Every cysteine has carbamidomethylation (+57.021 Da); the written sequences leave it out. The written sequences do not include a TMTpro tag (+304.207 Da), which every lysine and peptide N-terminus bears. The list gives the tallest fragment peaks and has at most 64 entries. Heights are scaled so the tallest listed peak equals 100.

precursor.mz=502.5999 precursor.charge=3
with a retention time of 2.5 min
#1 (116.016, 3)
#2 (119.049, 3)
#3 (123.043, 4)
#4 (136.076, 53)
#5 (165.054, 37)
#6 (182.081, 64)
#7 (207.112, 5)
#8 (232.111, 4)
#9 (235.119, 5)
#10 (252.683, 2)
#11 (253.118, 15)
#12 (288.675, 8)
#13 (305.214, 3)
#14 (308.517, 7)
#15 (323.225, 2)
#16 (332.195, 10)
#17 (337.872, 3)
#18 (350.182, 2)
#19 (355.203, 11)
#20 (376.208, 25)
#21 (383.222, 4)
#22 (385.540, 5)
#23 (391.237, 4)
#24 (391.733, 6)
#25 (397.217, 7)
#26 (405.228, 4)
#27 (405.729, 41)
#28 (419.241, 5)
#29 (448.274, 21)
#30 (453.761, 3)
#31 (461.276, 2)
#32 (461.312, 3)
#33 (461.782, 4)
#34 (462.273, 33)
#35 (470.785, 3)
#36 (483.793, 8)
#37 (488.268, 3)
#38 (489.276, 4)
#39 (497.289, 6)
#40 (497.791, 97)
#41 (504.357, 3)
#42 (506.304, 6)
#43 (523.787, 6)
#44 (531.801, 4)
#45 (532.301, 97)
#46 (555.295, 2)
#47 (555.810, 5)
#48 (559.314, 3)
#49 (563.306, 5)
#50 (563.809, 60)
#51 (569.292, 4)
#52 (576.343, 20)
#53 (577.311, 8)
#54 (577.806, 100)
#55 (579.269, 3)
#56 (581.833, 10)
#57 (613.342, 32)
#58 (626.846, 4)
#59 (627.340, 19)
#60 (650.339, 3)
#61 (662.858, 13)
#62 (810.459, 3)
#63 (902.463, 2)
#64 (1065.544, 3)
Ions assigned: 182.081 (y1), 253.118 (y2), 461.312 (b1), 576.343 (b2), 288.675 (b2^2), 810.459 (b4), 405.729 (b4^2), 462.273 (b5^2), 497.791 (b6^2), 577.806 (b7^2), 627.340 (b8^2), 662.858 (b9^2), 559.314 (b2-17), 397.217 (b4-17^2), 453.761 (b5-17^2), 489.276 (b6-17^2), 569.292 (b7-17^2), 235.119 (internal-PH), 419.241 (internal-PHLA), 579.269 (internal-PHLAC), 136.076 (imm Y), 305.214 (cleaved tag)
Best match: RDPHLACVAY
How sure: confident
Other contenders: none
Modifications: only the fixed ones
Elemental formula: C60[13C]7H105N17[15N]2O18S
Error: -0.2 ppm
Matched intensity: 53%
Bonds covered: 8 of 9
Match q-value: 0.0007
Termini: one end was not made by the enzyme
Order taken from the database: P3-H4

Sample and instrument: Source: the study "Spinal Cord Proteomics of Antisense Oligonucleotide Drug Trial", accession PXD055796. The sample was obtained from Homo sapiens. The digest was prepared with trypsin. Note that the data were acquired on Orbitrap Astral with HCD fragmentation.